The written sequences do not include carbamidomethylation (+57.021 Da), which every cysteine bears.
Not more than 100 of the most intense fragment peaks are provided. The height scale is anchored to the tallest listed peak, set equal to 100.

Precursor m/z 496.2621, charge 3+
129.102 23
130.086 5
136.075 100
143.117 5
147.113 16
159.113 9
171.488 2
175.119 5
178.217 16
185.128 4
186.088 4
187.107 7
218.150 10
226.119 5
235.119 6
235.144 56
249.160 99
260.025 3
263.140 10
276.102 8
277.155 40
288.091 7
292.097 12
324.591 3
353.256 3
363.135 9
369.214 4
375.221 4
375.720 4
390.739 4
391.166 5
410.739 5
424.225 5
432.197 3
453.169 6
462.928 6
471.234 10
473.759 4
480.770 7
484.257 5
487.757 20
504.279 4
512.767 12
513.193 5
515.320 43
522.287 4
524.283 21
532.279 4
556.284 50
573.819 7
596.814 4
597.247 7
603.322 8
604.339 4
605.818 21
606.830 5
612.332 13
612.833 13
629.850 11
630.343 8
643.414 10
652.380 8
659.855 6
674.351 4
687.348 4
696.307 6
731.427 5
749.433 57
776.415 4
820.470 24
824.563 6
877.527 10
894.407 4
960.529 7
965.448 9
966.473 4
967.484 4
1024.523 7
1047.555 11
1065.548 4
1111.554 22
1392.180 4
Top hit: IYVSGM(ox)APHPSLAK, probability 99%
Mods: oxidation on M6 | Error: -0.3 ppm | Share of listed intensity explained: 74% | Cleavages seen: 11 of 13 | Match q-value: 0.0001 | Precursor neutral mass: 1485.764 Da | Order not fixed by the main ion series: P10-L12
Peak assignments: [(129.102, "y1-H2O+"), (130.086, "y1-NH3+"), (136.075, "Imm-Y"), (147.113, "y1+"), (159.113, "int. VS-CO"), (185.128, "int. LA"), (187.107, "int. VS"), (218.150, "y2+"), (235.119, "int. PH"), (235.144, "int. YV-CO"), (249.160, "a2+"), (263.140, "int. YV"), (276.102, "int. GM(ox)A"), (277.155, "b2+"), (292.097, "int. SGM(ox)"), (363.135, "int. SGM(ox)A"), (369.214, "int. PSLA"), (375.221, "y7++"), (391.166, "int. VSGM(ox)"), (410.739, "y8++"), (480.770, "y10-CH4SO++"), (484.257, "y9++"), (512.767, "y10++"), (515.320, "y5+"), (524.283, "y11-CH4SO++"), (556.284, "y11++"), (573.819, "y12-CH4SO++"), (596.814, "y12-H2O++"), (603.322, "int. PHPSLA"), (605.818, "y12++"), (652.380, "y6+"), (674.351, "b7-CH4SO+"), (687.348, "y13++"), (731.427, "y7-H2O+"), (749.433, "y7+"), (820.470, "y8+"), (960.529, "y10-CH4SO+"), (1024.523, "y10+"), (1047.555, "y11-CH4SO+"), (1111.554, "y11+")]

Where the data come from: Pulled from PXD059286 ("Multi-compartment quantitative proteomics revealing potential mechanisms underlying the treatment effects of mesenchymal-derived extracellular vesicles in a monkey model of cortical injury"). Derived from Macaca mulatta. Experimental condition: material: depleted plasma; health: cortical injury of primary motor cortex; time: 14 days after injury (before second infusion). Protease: trypsin. Acquired on Orbitrap Fusion Lumos with HCD.